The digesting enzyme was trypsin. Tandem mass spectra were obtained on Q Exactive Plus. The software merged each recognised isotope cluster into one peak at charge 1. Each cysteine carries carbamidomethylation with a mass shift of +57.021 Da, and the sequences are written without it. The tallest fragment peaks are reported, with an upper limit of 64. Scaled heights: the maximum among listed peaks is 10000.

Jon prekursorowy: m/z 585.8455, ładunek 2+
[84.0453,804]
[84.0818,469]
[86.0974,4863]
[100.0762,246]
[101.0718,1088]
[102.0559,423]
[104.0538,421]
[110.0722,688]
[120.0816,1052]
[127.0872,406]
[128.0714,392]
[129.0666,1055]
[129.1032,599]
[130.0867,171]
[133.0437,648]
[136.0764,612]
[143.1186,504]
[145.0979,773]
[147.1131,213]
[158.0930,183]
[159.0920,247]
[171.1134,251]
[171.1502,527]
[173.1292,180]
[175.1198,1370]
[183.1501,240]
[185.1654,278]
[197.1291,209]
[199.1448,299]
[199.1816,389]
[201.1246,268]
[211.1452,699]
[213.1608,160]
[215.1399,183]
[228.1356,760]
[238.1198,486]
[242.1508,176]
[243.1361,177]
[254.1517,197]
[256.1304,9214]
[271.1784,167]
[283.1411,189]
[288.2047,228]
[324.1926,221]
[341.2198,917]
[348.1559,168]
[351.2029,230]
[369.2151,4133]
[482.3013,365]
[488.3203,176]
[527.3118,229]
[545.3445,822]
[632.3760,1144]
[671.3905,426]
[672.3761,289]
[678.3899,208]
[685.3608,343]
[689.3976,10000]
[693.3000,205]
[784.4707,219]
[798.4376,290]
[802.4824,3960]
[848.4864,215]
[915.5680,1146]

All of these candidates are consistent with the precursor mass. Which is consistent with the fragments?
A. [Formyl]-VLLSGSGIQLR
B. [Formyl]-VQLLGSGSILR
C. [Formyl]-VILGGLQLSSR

Chosen: B ([Formyl]-VQLLGSGSILR). Matched fragment ions of the b and y series: 3 for A, 12 for B and 2 for C.

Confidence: 90%
Fragment matches: 175.1198 = y1, 288.2047 = y2, 488.3203 = y4, 545.3445 = y5, 632.3760 = y6, 689.3976 = y7, 802.4824 = y8, 915.5680 = y9, 128.0714 = b1, 256.1304 = b2, 369.2151 = b3, 482.3013 = b4, 158.0930 = y1-NH3, 271.1784 = y2-NH3, 671.3905 = y7-H2O, 672.3761 = y7-NH3, 784.4707 = y8-H2O, 238.1198 = b2-H2O, 351.2029 = b3-H2O, 100.0762 = a1, 228.1356 = a2, 341.2198 = a3, 143.1186 = internal-LG-CO, 171.1134 = internal-LG, 173.1292 = internal-SI-CO, 201.1246 = internal-SI, 242.1508 = internal-QL, 84.0453 = imm(Q-NH3), 86.0974 = imm(L/I), 101.0718 = imm(Q)